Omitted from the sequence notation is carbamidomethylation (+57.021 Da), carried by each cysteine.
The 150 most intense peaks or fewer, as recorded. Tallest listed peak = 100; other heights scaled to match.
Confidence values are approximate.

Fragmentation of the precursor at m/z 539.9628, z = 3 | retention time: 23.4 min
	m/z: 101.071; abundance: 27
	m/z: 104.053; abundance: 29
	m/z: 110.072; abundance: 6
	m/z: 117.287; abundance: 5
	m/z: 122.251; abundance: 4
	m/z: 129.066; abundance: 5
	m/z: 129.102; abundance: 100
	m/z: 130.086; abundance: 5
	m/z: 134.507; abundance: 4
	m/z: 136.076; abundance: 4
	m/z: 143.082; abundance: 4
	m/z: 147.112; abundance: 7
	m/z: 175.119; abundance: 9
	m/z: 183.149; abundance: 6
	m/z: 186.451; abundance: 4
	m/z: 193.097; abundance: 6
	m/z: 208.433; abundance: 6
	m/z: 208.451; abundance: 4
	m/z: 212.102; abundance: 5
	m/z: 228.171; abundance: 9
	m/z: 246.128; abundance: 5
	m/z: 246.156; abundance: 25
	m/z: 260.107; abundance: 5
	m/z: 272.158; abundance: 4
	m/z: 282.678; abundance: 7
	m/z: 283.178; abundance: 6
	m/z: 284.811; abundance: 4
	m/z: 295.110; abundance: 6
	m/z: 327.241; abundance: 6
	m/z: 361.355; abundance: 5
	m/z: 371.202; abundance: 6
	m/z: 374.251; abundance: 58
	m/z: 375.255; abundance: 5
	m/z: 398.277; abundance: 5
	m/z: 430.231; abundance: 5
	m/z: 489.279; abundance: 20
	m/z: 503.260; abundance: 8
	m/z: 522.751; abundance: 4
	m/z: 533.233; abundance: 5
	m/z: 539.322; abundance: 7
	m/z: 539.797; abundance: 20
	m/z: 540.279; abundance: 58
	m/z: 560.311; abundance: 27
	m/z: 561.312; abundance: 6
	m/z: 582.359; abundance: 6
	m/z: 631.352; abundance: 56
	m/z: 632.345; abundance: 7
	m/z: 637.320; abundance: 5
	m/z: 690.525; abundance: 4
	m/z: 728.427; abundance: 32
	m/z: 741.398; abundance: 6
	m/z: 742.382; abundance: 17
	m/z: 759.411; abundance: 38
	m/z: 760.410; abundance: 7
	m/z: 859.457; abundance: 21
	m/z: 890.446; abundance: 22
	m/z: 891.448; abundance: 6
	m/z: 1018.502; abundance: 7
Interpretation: KVVATTQMQAADARK
Assignment confidence: secure
Close rivals: none
Modified residues: none | Monoisotopic mass: 1616.8668 Da | Matched intensity: 70% | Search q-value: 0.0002
Peak labels:
101.071 → imm(Q)
104.053 → imm(M)
129.102 → y1-H2O
130.086 → y1-NH3
143.082 → int AA
147.112 → y1
228.171 → b2
260.107 → int QM
272.158 → int VAT
327.241 → b3
371.202 → y7-H2O^2
374.251 → y3
375.255 → y3 M+1
398.277 → b4
430.231 → b8^2
489.279 → y4
560.311 → y5
561.312 → y5 M+1
582.359 → b6-H2O
631.352 → y6
637.320 → y12-H2O^2
728.427 → b7
741.398 → y7-H2O
742.382 → y7-NH3
759.411 → y7
760.410 → y7 M+1
859.457 → b8
890.446 → y8
891.448 → y8 M+1
1018.502 → y9

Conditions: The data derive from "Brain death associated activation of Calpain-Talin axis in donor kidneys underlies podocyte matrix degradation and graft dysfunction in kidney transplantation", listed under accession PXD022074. The biological source of the sample is Homo sapiens. The sample: run type: fraction series; material: kidney cortex biopsy, pooled; fraction: gel slice 06. Proteolysis was carried out with trypsin. The instrument in this experiment was Q Exactive HF.